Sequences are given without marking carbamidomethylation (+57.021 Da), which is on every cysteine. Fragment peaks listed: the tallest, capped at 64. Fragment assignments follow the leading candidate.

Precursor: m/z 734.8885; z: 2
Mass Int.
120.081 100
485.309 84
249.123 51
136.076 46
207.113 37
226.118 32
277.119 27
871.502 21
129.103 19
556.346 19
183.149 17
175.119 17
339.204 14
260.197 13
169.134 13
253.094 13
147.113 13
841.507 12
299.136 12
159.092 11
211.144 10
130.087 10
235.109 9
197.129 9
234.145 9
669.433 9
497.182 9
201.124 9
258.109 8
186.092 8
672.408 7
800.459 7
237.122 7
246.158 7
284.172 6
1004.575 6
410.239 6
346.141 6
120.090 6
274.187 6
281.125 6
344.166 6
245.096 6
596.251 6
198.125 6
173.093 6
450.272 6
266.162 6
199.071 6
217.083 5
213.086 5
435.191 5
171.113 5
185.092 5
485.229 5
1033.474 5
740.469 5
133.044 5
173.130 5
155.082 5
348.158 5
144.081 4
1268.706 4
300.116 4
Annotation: [(147.113, "y1 +K"), (260.197, "y2 +L"), (485.309, "y4 +PQ"), (556.346, "y5 +A"), (669.433, "y6 +L"), (740.469, "y7 +A"), (841.507, "y8 +T"), (1004.575, "y9 +Y"), (277.119, "b2 +FE"), (129.103, "y1-H2O"), (130.087, "y1-NH3"), (346.141, "b3-H2O"), (249.123, "a2"), (155.082, "int. TA-H2O"), (173.093, "int. TA"), (198.125, "int. PQ-CO"), (199.071, "int. ES-H2O"), (217.083, "int. ES"), (226.118, "int. PQ"), (339.204, "int. PQL"), (410.239, "int. LAPQ"), (120.081, "imm F"), (136.076, "imm Y")]
Call: FESTYTALAPQLK
Probability correct: 99%
Formula: C68H105N15O21
Intensity explained: 59%
Backbone bonds with an ion: 9 of 12
Protein: Argininosuccinate synthase (argG, B4F1G8)
Species: Proteus mirabilis
Precursor neutral mass: 1467.762 Da
Residues the ladder does not order: F1-E2, S3-T4, P10-Q11

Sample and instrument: Organisms in this study: Candida albicans and Proteus mirabilis HI4320. The sample: strain: HI4320; medium: KBM cell culture medium; treatment: none (unconditioned medium); time: 5 h. Digest: trypsin. Recorded on Q Exactive HF.